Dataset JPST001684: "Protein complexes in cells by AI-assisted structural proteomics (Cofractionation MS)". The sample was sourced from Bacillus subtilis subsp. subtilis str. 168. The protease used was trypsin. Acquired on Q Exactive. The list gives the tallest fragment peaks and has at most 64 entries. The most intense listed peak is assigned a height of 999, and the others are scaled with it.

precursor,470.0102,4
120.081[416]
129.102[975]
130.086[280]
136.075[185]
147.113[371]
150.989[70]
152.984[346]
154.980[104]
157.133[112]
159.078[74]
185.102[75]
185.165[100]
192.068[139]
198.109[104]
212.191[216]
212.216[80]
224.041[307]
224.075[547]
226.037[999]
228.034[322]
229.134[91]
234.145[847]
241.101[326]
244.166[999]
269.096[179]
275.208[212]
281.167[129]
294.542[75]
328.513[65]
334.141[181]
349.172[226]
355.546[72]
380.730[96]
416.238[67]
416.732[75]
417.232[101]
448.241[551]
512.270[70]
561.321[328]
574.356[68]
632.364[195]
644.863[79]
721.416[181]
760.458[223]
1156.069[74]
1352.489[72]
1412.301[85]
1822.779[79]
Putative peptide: KKM[Oxidation]PLQTDPTVLYAAGK
Match confidence: 0.60
Interpreted peaks: 129.10 is b2++, 130.09 is y1-NH3, 136.08 is immonium Y, 147.11 is y1, 721.42 is y7